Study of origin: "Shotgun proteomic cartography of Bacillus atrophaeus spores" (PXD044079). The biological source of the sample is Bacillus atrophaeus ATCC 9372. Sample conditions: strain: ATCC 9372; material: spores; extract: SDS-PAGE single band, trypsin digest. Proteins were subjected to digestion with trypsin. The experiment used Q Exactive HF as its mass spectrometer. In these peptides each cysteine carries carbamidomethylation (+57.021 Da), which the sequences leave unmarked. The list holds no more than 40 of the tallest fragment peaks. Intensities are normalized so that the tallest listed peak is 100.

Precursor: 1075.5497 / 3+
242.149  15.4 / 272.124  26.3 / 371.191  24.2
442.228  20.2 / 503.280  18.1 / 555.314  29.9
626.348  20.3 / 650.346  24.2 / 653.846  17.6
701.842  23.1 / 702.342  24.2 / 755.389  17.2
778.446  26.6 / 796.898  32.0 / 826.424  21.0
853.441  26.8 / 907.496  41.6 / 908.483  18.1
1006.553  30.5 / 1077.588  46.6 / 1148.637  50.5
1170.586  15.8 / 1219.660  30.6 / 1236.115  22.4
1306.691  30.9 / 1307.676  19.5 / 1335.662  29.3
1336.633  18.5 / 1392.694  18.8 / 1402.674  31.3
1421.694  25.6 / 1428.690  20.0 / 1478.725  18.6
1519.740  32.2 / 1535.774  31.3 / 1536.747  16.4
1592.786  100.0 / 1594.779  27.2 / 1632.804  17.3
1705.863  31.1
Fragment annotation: 503.280 = y5; 650.346 = y6 +F; 778.446 = y7 +K; 907.496 = y8 +E; 1006.553 = y9 +V; 1077.588 = y10 +A; 1148.637 = y11 +A; 1219.660 = y12 +A; 1306.691 = y13 +S; 653.846 = y13^2; 1478.725 = y15 +GD; 1535.774 = y16 +G; 1592.786 = y17 +G; 796.898 = y17^2; 1705.863 = y18 +I; 853.441 = y18^2; 1335.662 = y27^2; 242.149 = b3 +AVA; 371.191 = b4 +E; 442.228 = b5 +A; 555.314 = b6 +L; 626.348 = b7 +A; 755.389 = b8 +E; 826.424 = b9 +A; 1170.586 = b12 +KDT; 1519.740 = b15 +YSV; 1402.674 = b14-18; 701.842 = b14-18^2; 702.342 = b14-17^2; 272.124 = internal-AEA
Top hit: AVAEALAEAKDTYSVIGGGDSAAAVEKFGLADK - near certain
Modifications: none | Mass error: +0.7 ppm | Backbone bonds with an ion: 21 of 32 | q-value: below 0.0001 | Order not shown by the fragments: A1-A3, K10-T12, Y13-V15, G19-D20, G29-K33